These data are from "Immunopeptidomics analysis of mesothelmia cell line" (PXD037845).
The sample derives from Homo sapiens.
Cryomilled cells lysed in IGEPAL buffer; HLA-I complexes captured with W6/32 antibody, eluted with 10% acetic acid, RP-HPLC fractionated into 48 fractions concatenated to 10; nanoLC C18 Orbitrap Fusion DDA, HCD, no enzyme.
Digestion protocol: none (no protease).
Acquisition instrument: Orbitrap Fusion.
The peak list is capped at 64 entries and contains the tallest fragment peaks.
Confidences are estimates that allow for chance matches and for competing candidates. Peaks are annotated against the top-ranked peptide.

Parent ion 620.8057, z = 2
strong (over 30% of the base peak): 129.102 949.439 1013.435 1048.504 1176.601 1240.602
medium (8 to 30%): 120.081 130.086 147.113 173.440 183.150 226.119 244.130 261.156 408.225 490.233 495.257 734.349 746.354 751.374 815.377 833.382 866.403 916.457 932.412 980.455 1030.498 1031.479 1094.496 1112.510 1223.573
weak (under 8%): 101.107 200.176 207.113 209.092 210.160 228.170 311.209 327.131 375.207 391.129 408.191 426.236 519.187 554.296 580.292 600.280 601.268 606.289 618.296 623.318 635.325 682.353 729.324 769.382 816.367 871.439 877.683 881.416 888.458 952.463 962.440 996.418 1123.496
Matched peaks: 147.113: y1 +K, 261.156: y2 +N, 408.225: y3 +F, 495.257: y4 +S, 623.318: y5 +Q, 751.374: y6 +Q, 866.403: y7 +D, 1013.435: y8 +M[Oxidation], 1112.510: y9 +V, 228.170: b2 +KV, 375.207: b3 +M[Oxidation], 490.233: b4 +D, 618.296: b5 +Q, 746.354: b6 +Q, 833.382: b7 +S, 980.455: b8 +F, 1094.496: b9 +N, 129.102: y1-18, 130.086: y1-17, 244.130: y2-17, 606.289: y5-17, 734.349: y6-17, 949.439: y8-64, 996.418: y8-17, 1048.504: y9-64, 210.160: b2-18, 311.209: b3-64, 426.236: b4-64, 554.296: b5-64, 600.280: b5-18, 601.268: b5-17, 682.353: b6-64, 729.324: b6-17, 769.382: b7-64, 815.377: b7-18, 408.191: b7-18(2+), 916.457: b8-64, 962.440: b8-18, 1030.498: b9-64, 101.107: a1, 200.176: a2, 952.463: a8, 1240.602: parent, 391.129: internal M[Oxidation]DQ, 519.187: internal M[Oxidation]DQQ, 120.081: imm F
Putative peptide: KVM[Oxidation]DQQSFNK, probability 99%
Mods: oxidation on M3 | Molecular formula: C52H85N15O18S | Calculated mass: 1239.5918 Da | Precursor error: +4.1 ppm | Matched intensity: 81% | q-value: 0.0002 | Taxon: Homo sapiens | Residues the ladder does not order: none